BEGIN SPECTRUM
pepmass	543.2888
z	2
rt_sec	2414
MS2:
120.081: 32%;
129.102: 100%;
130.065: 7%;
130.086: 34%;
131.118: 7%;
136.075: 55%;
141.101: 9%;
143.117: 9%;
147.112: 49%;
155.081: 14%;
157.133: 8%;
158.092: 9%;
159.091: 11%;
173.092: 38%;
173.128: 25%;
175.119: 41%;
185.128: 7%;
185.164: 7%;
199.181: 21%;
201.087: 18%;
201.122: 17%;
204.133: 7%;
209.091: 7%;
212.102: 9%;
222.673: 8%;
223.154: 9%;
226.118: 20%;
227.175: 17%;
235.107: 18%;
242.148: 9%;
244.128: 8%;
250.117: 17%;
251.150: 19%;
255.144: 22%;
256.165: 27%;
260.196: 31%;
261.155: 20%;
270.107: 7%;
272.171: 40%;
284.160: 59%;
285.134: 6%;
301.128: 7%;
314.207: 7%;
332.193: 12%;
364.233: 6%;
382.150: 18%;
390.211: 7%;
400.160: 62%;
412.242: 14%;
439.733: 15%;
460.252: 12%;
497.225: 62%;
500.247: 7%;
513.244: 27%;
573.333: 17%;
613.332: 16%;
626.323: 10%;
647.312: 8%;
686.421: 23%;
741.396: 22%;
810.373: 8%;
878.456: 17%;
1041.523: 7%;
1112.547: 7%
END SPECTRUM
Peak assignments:
m/z 120.081: immonium F
m/z 129.102: y1-H2O
m/z 130.086: y1-NH3
m/z 147.112: y1
m/z 235.107: a2
m/z 244.128: y2-NH3
m/z 261.155: y2
m/z 332.193: y3
m/z 364.233: internal-HLI
m/z 382.150: b3-H2O
m/z 400.160: b3
m/z 412.242: y7 2+
m/z 460.252: y4
m/z 513.244: b4
m/z 573.333: y5
m/z 626.323: b5
m/z 686.421: y6
Proposed sequence: DFHLIQANK 99%
Modifications: none | Formula: C49H76N14O14 | Theoretical neutral mass: 1084.5665 Da | Mass error: -3.2 ppm | Explained intensity: 36% | Observed mass: 1084.563 Da | Order not fixed by the main ion series: D1-F2

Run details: The biological material was derived from Mus musculus. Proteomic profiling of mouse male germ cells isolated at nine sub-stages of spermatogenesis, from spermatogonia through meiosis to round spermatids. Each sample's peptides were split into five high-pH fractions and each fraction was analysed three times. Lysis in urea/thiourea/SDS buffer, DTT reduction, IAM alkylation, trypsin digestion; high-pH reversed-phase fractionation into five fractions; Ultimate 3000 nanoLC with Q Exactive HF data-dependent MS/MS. Sample details: material: male germ cells; fraction: fraction 3. Proteolysis was carried out with trypsin. Acquisition details: instrument Q Exactive HF, fragmentation HCD.